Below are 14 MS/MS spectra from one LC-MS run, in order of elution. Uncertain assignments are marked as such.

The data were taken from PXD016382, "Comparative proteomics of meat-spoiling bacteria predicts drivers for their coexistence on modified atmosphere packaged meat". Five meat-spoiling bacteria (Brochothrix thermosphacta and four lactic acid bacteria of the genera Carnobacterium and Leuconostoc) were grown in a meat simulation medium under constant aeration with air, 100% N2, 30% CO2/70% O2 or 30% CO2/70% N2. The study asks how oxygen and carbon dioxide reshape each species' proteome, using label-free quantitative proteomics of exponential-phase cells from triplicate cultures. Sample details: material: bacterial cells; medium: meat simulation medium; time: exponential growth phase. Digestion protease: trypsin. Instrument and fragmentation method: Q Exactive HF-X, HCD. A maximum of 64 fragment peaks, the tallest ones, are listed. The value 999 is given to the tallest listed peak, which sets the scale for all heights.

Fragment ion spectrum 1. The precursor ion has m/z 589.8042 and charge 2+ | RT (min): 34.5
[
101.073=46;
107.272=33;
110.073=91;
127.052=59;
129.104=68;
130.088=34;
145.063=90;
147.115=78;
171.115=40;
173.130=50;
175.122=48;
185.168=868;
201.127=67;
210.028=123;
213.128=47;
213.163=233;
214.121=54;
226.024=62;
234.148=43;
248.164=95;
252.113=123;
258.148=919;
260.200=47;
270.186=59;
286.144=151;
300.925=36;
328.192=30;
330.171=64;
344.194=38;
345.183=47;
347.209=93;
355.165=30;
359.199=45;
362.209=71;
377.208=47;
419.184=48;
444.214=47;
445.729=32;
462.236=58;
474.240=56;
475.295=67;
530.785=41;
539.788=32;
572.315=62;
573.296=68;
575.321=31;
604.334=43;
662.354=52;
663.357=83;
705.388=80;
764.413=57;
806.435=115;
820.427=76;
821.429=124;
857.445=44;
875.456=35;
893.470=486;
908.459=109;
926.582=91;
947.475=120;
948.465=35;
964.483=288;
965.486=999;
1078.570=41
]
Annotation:
101.073	imm(Q)
129.104	y1-H2O+
130.088	y1-NH3+
145.063	a1+
147.115	y1+
234.148	y2+
258.148	a2+
286.144	b2+
344.194	y3-H2O+
345.183	a3+
355.165	b3-H2O+
362.209	y3+
419.184	int. STTE
475.295	y4+
604.334	y5+
705.388	y6+
806.435	y7+
875.456	y8-H2O+
893.470	y8+
Possible sequences:
#1 [Carbamidomethyl]-DLSTTEIQSK (60%)
#2 D[Carbamidomethyl]LSTTEIQSK (10%)

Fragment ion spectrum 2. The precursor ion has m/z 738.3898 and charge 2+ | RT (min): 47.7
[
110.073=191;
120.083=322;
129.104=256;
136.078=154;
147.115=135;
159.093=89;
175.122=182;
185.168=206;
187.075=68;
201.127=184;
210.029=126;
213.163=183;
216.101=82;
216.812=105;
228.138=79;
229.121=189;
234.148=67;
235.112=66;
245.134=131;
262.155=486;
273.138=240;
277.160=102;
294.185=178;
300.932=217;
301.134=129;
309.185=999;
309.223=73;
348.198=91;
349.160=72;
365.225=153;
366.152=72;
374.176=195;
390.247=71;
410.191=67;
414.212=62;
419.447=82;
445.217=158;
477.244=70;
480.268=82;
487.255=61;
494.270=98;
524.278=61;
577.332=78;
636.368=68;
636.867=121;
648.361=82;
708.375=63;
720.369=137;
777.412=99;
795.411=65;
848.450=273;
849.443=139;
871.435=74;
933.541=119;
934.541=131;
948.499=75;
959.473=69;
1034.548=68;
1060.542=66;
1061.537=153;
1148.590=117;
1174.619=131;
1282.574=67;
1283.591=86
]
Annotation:
129.104	y1-H2O+
147.115	y1+
201.127	a2+
229.121	b2+
234.148	y2+
577.332	y5+
648.361	y6+
777.412	y7+
848.450	y8+
1034.548	y10+
1148.590	y11+
Possible sequences:
#1 DLVNSVAEATELSK (90%)

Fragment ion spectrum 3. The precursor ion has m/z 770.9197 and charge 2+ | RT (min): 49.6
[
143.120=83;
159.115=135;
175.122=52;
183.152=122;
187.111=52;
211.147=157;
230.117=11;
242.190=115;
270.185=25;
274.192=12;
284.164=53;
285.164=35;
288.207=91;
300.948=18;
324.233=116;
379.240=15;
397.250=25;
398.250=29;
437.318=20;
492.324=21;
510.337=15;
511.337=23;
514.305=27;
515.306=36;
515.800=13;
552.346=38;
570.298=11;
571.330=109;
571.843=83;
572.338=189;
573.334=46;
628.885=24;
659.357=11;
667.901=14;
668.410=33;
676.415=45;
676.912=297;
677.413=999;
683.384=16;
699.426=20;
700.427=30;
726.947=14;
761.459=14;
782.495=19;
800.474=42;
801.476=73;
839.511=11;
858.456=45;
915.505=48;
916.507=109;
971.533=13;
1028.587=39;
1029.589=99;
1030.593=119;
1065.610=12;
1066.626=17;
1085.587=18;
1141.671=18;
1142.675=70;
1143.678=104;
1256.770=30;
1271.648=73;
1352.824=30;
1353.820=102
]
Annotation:
143.120	a1+
175.122	y1+
242.190	a2+
270.185	b2+
570.298	b5+
659.357	y5+
683.384	b6+
858.456	y7+
971.533	y8+
1085.587	y9+
1271.648	y11+
Possible sequences:
#1 [Carbamidomethyl]-LVGENIAQQLENR (40%)

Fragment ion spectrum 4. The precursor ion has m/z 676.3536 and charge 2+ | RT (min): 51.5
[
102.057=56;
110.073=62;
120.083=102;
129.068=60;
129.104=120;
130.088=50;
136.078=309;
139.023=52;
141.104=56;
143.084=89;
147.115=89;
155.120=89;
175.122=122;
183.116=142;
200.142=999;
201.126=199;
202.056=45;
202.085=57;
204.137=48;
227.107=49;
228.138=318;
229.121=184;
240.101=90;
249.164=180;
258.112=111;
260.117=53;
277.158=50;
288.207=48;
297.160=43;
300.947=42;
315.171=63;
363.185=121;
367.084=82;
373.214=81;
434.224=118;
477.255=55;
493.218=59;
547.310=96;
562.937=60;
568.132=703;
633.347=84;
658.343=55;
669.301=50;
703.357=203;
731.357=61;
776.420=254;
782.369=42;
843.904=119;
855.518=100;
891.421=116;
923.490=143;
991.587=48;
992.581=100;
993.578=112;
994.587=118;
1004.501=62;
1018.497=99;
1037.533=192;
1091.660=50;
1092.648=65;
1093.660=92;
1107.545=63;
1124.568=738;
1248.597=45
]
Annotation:
120.083	imm(F)
129.068	int. AG
175.122	y1+
183.116	int. IS-H2O
200.142	a2+
201.126	int. IS
202.085	int. SN
228.138	b2+
297.160	b3-H2O+
315.171	b3+
363.185	y3+
434.224	y4+
547.310	y5+
658.343	y6-NH3+
776.420	y7+
923.490	y8+
1037.533	y9+
1107.545	y10-NH3+
1124.568	y10+
Possible sequences:
#1 NISNFTQLAGMR (99%)

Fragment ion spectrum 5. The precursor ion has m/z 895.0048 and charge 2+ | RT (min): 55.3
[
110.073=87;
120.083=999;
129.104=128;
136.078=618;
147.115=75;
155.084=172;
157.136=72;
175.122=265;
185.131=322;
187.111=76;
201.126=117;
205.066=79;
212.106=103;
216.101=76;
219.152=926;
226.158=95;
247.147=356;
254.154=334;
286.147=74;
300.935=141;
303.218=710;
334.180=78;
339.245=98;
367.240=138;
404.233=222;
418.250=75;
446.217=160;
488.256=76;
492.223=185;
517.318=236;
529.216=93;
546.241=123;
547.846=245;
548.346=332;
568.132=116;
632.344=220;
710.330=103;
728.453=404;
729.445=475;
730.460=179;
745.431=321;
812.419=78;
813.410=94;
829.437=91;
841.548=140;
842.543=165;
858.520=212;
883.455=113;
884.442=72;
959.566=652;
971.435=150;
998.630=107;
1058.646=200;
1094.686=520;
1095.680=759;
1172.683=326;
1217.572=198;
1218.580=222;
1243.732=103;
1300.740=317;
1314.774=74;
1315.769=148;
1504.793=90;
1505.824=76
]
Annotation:
157.136	a2+
175.122	y1+
185.131	b2+
404.233	y4+
488.256	b5+
517.318	y5+
632.344	y6+
745.431	y7+
812.419	b9-NH3+
829.437	b9+
858.520	y8+
959.566	y9+
1058.646	y10+
1172.683	y11+
1243.732	y12+
1300.740	y13+
1504.793	y15+
Possible sequences:
#1 IAVGM[Oxidation]GANVTILDISAAR via the M+1 peak (99%)

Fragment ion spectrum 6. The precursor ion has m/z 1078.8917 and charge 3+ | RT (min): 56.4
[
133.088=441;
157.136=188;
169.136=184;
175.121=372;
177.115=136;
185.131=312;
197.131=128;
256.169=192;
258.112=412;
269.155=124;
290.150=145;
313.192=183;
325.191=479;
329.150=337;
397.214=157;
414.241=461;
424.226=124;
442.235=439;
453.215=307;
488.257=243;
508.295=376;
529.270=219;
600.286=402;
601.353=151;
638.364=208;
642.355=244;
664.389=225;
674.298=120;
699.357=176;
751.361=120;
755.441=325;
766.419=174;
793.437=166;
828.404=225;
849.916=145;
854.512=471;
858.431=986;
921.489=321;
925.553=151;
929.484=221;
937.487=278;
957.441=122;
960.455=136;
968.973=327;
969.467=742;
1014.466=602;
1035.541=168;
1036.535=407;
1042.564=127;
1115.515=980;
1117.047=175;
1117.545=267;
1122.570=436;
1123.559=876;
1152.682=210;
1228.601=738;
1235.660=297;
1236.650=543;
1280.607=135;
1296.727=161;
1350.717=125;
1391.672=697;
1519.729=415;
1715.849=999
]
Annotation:
175.121	y1+
258.112	int. GAE
414.241	int. GKEV
424.226	y8-NH3++
508.295	y4+
529.270	b5+
642.355	b6+
664.389	y6+
755.441	b7+
793.437	y7+
854.512	b8+
921.489	y9+
925.553	b9+
960.455	y19-H2O++
969.467	y19++
1036.535	y10+
1123.559	y11+
1152.682	b11+
1236.650	y12+
1296.727	b13+
Possible sequences:
#1 DGKEVLLVANIGSPGDM[Oxidation]EGVISN[Deamidated]GAEGVGLYR via the M+1 peak (45%)
#2 DGKEVLLVANIGSPGDM[Oxidation]EGVISNGAEGVGLYR via the M+2 peak (35%)
#3 DGKEVLLVANIGSP[Oxidation]GDMEGVISNGAEGVGLYR via the M+2 peak (10%)

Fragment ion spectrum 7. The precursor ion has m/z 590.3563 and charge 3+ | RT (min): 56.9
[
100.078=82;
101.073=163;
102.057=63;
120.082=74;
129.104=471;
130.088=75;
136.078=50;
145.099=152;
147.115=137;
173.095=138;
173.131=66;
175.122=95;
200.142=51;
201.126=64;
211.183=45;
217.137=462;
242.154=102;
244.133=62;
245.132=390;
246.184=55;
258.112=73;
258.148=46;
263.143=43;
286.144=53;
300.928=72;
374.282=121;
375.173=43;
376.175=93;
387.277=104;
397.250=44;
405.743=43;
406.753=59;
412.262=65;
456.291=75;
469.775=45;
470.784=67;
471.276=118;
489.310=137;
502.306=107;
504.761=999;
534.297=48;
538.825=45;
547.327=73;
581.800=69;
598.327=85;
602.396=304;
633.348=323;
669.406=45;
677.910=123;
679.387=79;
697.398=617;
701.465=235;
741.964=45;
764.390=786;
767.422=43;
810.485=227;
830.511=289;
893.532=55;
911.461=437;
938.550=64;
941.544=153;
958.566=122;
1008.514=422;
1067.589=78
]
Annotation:
101.073	imm(Q)
102.057	imm(E)
129.104	y1-H2O+
130.088	y1-NH3+
147.115	y1+
246.184	y2+
258.148	a3+
286.144	b3+
374.282	y3+
397.250	int. PSVL
405.743	b8++
406.753	y7-H2O++
412.262	int. KPSV
456.291	int. VLDK
469.775	b9++
470.784	y8-H2O++
471.276	y8-NH3++
489.310	y4+
534.297	b10++
598.327	b6+
602.396	y5+
669.406	a7+
677.910	y12++
679.387	b7-H2O+
697.398	b7+
701.465	y6+
741.964	y13++
810.485	b8+
830.511	y7+
938.550	b9+
941.544	y8-NH3+
958.566	y8+
1067.589	b10+
Possible sequences:
#1 DGLKPSVLQEVLDKVK via the M+1 peak (99%)

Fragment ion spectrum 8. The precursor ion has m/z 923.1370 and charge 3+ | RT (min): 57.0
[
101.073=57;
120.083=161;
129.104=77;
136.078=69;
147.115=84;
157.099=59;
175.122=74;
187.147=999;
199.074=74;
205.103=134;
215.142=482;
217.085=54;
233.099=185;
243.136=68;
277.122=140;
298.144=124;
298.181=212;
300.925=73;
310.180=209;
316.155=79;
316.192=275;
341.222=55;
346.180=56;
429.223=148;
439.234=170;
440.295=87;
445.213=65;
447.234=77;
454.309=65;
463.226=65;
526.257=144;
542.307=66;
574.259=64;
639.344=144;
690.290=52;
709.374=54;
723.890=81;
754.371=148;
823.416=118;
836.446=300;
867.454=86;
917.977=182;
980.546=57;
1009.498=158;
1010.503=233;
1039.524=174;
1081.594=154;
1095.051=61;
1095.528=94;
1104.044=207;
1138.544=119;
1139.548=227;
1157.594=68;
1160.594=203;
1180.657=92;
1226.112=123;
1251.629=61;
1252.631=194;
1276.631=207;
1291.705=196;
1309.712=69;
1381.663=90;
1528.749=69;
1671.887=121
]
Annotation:
101.073	imm(Q)
129.104	y1-H2O+
136.078	imm(Y)
147.115	y1+
187.147	a2+
199.074	int. SE-H2O
205.103	int. TM-CO
215.142	b2+
217.085	int. SE
233.099	int. TM
243.136	int. LE
298.144	int. DIS-H2O
298.181	b3-H2O+
310.180	y2+
316.155	int. DIS
316.192	b3+
429.223	b4-H2O+
447.234	b4+
526.257	y4+
542.307	b5-H2O+
639.344	y5+
723.890	y12++
754.371	y6+
836.446	y14++
867.454	y7+
917.977	y15++
980.546	y8+
1039.524	y17++
1081.594	y9+
1095.051	y18-H2O++
1095.528	y18-NH3++
1104.044	y18++
1160.594	y19++
1180.657	y10+
1226.112	y20++
1276.631	y21++
1291.705	y11-H2O+
1309.712	y11+
1671.887	y14+
Possible sequences:
#1 TLTMLENEYPQHEVTLIDISEYK via the M+1 peak (99%)

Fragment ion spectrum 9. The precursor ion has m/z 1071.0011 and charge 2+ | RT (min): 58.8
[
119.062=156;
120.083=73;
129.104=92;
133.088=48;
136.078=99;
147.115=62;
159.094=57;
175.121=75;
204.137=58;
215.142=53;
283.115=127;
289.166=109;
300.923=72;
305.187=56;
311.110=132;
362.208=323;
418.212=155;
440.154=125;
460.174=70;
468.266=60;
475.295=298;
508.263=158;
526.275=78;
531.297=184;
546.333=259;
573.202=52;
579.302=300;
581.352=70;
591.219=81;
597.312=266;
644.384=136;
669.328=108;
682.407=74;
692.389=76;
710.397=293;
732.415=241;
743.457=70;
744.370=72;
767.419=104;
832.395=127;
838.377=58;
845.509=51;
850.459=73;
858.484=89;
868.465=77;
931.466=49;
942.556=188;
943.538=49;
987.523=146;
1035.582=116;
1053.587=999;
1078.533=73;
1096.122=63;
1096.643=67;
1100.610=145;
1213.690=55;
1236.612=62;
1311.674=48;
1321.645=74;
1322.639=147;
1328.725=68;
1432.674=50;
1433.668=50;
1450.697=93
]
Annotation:
120.083	imm(F)
129.104	y1-H2O+
136.078	imm(Y)
147.115	y1+
159.094	imm(W)
204.137	y2+
305.187	y3+
362.208	y4+
460.174	b5+
573.202	b6-H2O+
591.219	b6+
669.328	y7+
832.395	y8+
931.466	y9+
1078.533	y10+
1321.645	y12+
1322.639	y12+ iso1
1432.674	y13-NH3+
1433.668	y13-NH3+ iso1
Possible sequences:
#1 DAGDTMVQGWFVYGSYGTGK via the M+2 peak (95%)

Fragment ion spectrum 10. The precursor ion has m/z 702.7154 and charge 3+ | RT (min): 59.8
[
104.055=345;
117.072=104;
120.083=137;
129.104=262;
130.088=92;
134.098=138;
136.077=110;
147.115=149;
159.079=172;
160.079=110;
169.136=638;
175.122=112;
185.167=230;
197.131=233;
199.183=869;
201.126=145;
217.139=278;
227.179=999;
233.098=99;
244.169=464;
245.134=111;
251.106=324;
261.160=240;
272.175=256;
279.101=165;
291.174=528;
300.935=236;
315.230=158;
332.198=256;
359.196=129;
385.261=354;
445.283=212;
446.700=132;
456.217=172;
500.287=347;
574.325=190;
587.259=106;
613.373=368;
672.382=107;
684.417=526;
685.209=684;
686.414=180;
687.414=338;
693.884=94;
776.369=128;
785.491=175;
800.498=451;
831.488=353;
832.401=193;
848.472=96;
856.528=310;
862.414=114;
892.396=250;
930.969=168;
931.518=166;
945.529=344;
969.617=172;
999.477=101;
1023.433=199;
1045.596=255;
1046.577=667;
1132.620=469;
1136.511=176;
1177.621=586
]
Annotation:
104.055	imm(M)
129.104	y1-H2O+
130.088	y1-NH3+
136.077	imm(Y)
147.115	y1+
244.169	y2+
251.106	a2+
279.101	b2+
446.700	b8++
686.414	y6+
687.414	y6+ iso1
785.491	y7+
856.528	y8+
892.396	b8+
969.617	y9+
1023.433	b9+
1136.511	b10+
Possible sequences:
#1 DYAGKDNQMLIAVTEVIPK via the M+1 peak (99%)

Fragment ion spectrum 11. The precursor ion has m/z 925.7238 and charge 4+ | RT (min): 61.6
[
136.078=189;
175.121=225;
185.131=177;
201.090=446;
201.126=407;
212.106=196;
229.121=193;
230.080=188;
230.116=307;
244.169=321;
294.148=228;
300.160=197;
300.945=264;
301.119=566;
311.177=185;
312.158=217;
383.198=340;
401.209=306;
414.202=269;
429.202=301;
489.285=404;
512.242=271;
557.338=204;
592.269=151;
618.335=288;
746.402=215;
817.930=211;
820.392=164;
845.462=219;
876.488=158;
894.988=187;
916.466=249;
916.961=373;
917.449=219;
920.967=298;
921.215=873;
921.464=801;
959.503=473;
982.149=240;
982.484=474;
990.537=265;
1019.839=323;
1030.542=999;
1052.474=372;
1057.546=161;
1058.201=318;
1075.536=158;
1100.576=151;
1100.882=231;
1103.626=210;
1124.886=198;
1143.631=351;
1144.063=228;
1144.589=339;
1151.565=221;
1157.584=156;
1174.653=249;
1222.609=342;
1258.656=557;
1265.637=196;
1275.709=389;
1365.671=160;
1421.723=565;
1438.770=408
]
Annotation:
136.078	imm(Y)
175.121	y1+
212.106	b2-H2O+
230.116	b2+
300.160	int. VAE
311.177	b3-H2O+
312.158	b3-NH3+
383.198	b4-NH3+
401.209	int. TVAE
489.285	y4+
512.242	b5-NH3+
746.402	y6+
920.967	precursor-H2O++++
921.215	precursor-NH3++++
921.464	precursor-NH3++++ iso1
982.149	y27+++
982.484	y27+++ iso1
1019.839	y28+++
1057.546	y29+++
1075.536	y19++
1144.063	y20++
1144.589	b22-NH3++
1265.637	y23++
1365.671	y25++
Possible sequences:
#1 QTVAELIDVEAGSVHGYVLGEHGDSEFIAWSNIR via the M+1 peak (90%)

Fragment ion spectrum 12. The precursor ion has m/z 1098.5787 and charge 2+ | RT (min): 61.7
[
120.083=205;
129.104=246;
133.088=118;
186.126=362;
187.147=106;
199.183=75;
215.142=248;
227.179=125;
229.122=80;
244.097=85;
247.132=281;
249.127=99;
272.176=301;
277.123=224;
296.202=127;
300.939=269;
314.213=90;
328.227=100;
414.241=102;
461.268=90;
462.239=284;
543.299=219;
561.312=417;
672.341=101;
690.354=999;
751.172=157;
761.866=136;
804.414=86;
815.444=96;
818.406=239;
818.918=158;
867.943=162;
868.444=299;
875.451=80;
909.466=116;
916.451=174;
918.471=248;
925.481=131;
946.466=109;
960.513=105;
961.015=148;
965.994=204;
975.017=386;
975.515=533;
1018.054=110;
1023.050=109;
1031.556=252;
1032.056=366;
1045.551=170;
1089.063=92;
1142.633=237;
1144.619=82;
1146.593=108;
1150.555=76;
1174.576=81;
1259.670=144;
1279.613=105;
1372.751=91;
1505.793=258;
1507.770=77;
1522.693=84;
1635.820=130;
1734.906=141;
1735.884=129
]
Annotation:
120.083	imm(F)
186.126	int. GK
187.147	int. TL-CO
199.183	int. LL-CO
215.142	int. TL
227.179	int. LL
229.122	y2-H2O+
247.132	y2+
249.127	a2+
277.123	b2+
296.202	int. IVT-H2O
314.213	int. IVT
328.227	int. TLL
414.241	int. EGKV
461.268	y4+
462.239	b4+
543.299	b5-H2O+
561.312	b5+
672.341	b6-H2O+
690.354	b6+
761.866	b13++
818.406	b14++
867.943	b15++
868.444	b15++ iso1
909.466	b16-H2O++
916.451	b8+
918.471	b16++
965.994	b17-H2O++
975.017	b17++
975.515	b17++ iso1
1023.050	b18-NH3++
1031.556	b18++
1032.056	b18++ iso1
1089.063	precursor-H2O++
1150.555	b10+
1279.613	b11+
1505.793	y13+
1635.820	b14+
1734.906	b15+
Possible sequences:
#1 FEGKVEPESFEKDIVTLLD via the M+1 peak (99%)

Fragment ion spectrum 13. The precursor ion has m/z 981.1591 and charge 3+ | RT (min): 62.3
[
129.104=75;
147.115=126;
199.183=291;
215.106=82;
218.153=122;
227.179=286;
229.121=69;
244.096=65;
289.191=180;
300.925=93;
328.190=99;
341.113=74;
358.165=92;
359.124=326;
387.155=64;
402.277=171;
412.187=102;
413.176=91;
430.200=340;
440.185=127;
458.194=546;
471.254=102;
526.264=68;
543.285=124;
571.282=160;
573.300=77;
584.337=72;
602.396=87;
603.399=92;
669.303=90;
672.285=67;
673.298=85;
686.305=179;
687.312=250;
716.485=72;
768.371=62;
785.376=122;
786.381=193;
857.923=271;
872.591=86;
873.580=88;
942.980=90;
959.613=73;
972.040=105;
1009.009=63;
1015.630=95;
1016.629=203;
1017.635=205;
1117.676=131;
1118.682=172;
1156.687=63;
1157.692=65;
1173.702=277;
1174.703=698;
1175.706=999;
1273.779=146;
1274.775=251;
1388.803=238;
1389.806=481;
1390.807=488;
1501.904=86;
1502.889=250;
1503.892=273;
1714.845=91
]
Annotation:
129.104	y1-H2O+
147.115	y1+
199.183	a2+
227.179	b2+
584.337	b5+
857.923	y15++
942.980	y17++
1714.845	y15+
Possible sequences:
#1 LIIDELNN[Deamidated]MGIPVTNHMSMLDDEVVK (25%)
#2 LIIDELN[Deamidated]NMGIPVTNHMSMLDDEVVK (25%)
#3 LIIDELNNMGIPVTNHMSMLDDEVVK via the M+1 peak (5%)

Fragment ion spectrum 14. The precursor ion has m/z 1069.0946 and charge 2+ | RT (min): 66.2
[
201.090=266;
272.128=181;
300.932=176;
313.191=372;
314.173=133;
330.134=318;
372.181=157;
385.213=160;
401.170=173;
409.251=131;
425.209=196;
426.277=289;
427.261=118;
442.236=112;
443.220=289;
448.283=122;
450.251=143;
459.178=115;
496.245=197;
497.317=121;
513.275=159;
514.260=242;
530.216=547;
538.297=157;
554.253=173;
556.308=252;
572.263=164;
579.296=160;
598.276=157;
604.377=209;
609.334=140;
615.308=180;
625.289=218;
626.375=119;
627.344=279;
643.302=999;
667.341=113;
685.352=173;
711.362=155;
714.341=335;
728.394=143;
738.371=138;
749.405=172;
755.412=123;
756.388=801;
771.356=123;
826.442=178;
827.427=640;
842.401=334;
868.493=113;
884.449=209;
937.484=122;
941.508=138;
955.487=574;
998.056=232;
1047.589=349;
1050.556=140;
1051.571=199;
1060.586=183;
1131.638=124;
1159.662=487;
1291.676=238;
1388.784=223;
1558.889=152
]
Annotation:
313.191	b3+
448.283	y4+
450.251	b4+
579.296	b5+
604.377	y6+
749.405	b7+
941.508	y19++
998.056	y20++
1060.586	precursor-NH3++
1131.638	y11+
1388.784	y14+
1558.889	y16+
Possible sequences:
#1 [Carbamyl]-VLGHEGIGTVIEVADGVTSLK (40%)